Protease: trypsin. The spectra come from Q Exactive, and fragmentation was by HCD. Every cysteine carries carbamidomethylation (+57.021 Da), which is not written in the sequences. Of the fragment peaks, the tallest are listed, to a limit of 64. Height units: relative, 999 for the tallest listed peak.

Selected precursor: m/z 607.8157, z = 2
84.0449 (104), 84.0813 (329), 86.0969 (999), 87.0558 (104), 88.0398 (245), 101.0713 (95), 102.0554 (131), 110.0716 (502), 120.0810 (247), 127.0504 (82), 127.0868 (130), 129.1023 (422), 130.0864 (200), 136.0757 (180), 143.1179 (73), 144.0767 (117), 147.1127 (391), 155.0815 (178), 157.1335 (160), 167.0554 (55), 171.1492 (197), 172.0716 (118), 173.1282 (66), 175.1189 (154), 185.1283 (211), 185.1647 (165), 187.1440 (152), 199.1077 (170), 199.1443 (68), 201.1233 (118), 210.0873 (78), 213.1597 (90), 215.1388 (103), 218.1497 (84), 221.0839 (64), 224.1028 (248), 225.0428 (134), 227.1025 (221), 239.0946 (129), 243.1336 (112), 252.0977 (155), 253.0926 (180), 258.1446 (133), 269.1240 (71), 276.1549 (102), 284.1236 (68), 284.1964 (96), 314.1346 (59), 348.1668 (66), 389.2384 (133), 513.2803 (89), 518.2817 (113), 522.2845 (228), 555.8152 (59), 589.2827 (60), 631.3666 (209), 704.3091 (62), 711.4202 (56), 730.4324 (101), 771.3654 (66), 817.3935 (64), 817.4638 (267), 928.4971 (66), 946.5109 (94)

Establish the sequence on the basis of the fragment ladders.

From precursor m/z 607.8157 and charge 2+, the neutral mass comes to 1213.617 Da.

y series, C-terminal end first, starting from the mass of water plus a proton (19.018):
y1 147.1127: +128.0949 = K
y2 276.1549: +129.0422 = E
y3 389.2384: +113.0835 = L/I
y4 518.2817: +129.0433 = E
y5 631.3666: +113.0849 = L/I
y6 730.4324: +99.0658 = V
y7 817.4638: +87.0314 = S
y8 946.5109: +129.0471 = E
Going from the last y ion to the whole peptide (MH+): 268.11 = maybe H + M; order not shown

b series, read from the N-terminus, starting from a proton (1.007):
b2 172.0716: +171.0643 = maybe G + N; order not shown
b3 269.1240: +97.0524 = P

So far the sequence reads <gap 171.0643>PESVLELEK, with masses in place of the unread parts. Any L could be I.

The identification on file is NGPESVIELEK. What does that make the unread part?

Gap 171.0643 -> NG (171.064)
Whole peptide: calculated 1213.619 Da, measured 1213.617.

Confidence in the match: very high, 99%
Interpreted peaks: {"immonium E-H2O": 84.0449, "immonium K-NH3": 84.0813, "immonium L/I": 86.0969, "a1+": 87.0558, "immonium E": 102.0554, "y1-H2O+": 129.1023, "y1-NH3+": 130.0864, "a2+": 144.0767, "y1+": 147.1127, "b2+": 172.0716, "b3-NH3+": 252.0977, "y2-H2O+": 258.1446, "b3+": 269.1240, "y2+": 276.1549, "int GPE": 284.1236, "int PES": 314.1346, "y3+": 389.2384, "y9-H2O++": 513.2803, "y4+": 518.2817, "y9++": 522.2845, "y5+": 631.3666, "y6+": 730.4324, "y7+": 817.4638, "y8-H2O+": 928.4971, "y8+": 946.5109}